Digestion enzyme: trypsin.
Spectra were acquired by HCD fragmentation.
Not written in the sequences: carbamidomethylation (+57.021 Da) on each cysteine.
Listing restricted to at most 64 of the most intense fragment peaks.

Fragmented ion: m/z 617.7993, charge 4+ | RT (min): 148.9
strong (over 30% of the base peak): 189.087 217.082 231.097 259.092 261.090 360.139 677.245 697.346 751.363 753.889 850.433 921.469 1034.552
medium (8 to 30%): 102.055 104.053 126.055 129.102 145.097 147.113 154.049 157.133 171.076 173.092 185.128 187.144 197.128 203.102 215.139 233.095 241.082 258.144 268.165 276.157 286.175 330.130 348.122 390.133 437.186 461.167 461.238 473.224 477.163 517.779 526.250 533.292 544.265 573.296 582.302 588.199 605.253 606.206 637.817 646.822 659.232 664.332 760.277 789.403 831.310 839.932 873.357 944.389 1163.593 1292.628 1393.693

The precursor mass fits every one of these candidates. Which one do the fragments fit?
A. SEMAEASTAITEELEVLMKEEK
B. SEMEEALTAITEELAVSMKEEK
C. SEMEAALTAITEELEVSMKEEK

Result: B, SEMEEALTAITEELAVSMKEEK.

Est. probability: 99%
Marked peaks:
immonium E 102.055
immonium M 104.053
y1-H2O+ 129.102
TA-CO internal 145.097
y1+ 147.113
AL-CO internal 157.133
TA internal 173.092
AL internal 185.128
LT-CO internal 187.144
a2+ 189.087
LT-H2O internal 197.128
y3++ 203.102
LT internal 215.139
b2+ 217.082
TE internal 231.097
EM-CO internal 233.095
EE-H2O internal 241.082
y2-H2O+ 258.144
EE internal 259.092
EM internal 261.090
ALT-H2O internal 268.165
y2+ 276.157
ALT internal 286.175
EEA internal 330.130
b3+ 348.122
TEE internal 360.139
EME internal 390.133
MEEA internal 461.167
y8++ 461.238
ITEE internal 473.224
b4+ 477.163
y9++ 517.779
y4+ 533.292
y10-H2O++ 573.296
y10++ 582.302
b5-H2O+ 588.199
b5+ 606.206
y11-H2O++ 637.817
y11++ 646.822
b6-H2O+ 659.232
y5+ 664.332
b6+ 677.245
y12++ 697.346
y6+ 751.363
y13++ 753.889
y14++ 789.403
y15++ 839.932
y7+ 850.433
b8-H2O+ 873.357
y8+ 921.469
y9+ 1034.552
y10+ 1163.593
y11+ 1292.628
y12+ 1393.693